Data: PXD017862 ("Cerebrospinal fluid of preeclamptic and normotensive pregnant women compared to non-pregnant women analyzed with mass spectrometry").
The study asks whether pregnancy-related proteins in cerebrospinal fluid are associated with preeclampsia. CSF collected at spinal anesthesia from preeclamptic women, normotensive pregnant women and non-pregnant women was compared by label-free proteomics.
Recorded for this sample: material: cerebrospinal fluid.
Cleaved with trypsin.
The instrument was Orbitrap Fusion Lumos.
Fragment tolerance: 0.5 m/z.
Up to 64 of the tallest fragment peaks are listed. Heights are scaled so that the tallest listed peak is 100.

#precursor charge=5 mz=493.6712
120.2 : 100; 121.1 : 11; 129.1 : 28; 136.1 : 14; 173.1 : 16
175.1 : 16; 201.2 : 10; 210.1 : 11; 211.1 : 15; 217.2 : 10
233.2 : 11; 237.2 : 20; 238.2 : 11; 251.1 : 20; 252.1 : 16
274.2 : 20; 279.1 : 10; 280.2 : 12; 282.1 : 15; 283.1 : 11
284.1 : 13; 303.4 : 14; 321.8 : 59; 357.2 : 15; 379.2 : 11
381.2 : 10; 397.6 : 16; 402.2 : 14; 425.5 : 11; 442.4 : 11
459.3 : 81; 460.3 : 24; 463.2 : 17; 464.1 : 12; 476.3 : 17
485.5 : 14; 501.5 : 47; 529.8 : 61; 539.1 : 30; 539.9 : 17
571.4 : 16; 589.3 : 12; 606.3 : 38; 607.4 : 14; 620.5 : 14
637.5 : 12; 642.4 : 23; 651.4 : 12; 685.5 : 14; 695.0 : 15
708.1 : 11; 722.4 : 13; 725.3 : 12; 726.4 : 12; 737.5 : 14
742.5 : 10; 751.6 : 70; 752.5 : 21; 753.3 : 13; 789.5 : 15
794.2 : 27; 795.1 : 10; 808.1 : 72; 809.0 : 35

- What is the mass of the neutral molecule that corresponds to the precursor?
  It comes to 2463.320 Da, via (m/z − 1.00728) × 5.

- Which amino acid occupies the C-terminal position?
  Arginine, i.e. R.

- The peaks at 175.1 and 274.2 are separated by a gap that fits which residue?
  The gap comes to 99.1. The residue that fits is valine (V), residue mass 99.1.

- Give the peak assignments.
  - 175.1: y1 +R
- 274.2: y2 +V
- 402.2: y3 +Q
- 459.3: y4 +G
- 606.3: y5 +F
- 201.2: b2 +LS
- 789.5: b7
- 751.6: b13^2
- 501.5: b13^3
- 808.1: b14^2 +I
- 173.1: a2
- 120.2: immonium F
- 460.3: y4 iso1
- 607.4: y5 iso1

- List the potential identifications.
  LSFVKVDSHFRQGIPFFGQVR
ID confidence: 0.99